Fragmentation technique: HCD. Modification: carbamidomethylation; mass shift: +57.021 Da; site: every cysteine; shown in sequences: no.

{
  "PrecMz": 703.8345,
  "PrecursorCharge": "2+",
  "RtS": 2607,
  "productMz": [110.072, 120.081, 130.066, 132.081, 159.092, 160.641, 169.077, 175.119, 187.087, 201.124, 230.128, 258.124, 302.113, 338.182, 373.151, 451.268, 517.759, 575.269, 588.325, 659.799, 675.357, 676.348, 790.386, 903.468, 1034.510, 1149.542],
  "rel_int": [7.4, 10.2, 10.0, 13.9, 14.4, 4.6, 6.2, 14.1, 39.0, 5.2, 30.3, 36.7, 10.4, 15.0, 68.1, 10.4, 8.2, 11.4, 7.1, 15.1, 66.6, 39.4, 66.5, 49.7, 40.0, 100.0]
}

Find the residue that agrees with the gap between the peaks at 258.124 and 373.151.
The residue matching the gap of 115.027 is asparagine (N) with deamidation, residue mass 115.027.

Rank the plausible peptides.
- AWN[+0.9840]MLDSHLYR [0.90]

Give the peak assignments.
Imm-H (110.072), Imm-W (159.092), y1 (175.119), a2 (230.128), b2 (258.124), internal WN[+0.9840] (302.113), y2 (338.182), b3 (373.151), y3 (451.268), y8++ (517.759), y9++ (575.269), y4 (588.325), y10-NH3++ (659.799), y5 (675.357), y6 (790.386), y7 (903.468), y8 (1034.510), y9 (1149.542)

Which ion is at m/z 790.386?
Peak m/z 790.386 -> y6: the last 6 residues (DSHLYR), charge 1+.

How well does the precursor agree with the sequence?
Calc. m/z 703.8297, error +6.8 ppm.

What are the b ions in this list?
b2 and b3.